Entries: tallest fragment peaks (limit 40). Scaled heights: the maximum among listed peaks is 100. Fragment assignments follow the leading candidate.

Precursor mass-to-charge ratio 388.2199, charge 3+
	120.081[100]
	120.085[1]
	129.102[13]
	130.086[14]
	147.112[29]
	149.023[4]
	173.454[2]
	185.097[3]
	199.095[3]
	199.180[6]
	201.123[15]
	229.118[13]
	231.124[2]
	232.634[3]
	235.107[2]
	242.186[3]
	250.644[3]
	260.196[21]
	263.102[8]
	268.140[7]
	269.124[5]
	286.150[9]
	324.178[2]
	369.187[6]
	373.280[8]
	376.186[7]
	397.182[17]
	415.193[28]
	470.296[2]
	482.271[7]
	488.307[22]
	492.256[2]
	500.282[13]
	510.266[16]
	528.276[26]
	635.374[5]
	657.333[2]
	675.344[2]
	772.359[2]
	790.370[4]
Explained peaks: 147.112 y1 +K | 260.196 y2 +I | 373.280 y3 +L | 488.307 y4 +D | 635.374 y5 +F | 286.150 b2 +ER | 415.193 b3 +E | 528.276 b4 +L | 675.344 b5 +F | 790.370 b6 +D | 129.102 y1-H2O | 130.086 y1-NH3 | 242.186 y2-H2O | 470.296 y4-H2O | 268.140 b2-H2O | 269.124 b2-NH3 | 397.182 b3-H2O | 199.095 b3-H2O(2+) | 510.266 b4-H2O | 657.333 b5-H2O | 772.359 b6-H2O | 500.282 a4 | 201.123 int DL-CO | 229.118 int DL | 235.107 int FD-CO | 263.102 int FD | 376.186 int LFD | 120.081 imm. F
ID: ERELFDLIK - 99%
Monoisotopic mass: 1161.6394 Da
Explained intensity: 91%
Source protein: Imidazole glycerol phosphate synthase subunit HisH (hisH, P58237)
Organism: Escherichia coli
Precursor neutral mass: 1161.638 Da

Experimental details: The sample was obtained from Escherichia coli. Experimental condition: material: cells; medium: M9 minimal medium with glucose; extract: TCA-acetone protein extract, FASP tryptic digest; treatment: 13C-glucose labelling; dose: 5% 13C atom abundance. enzyme=trypsin. Mass spectrometer: Orbitrap Fusion. Fragmentation method: HCD.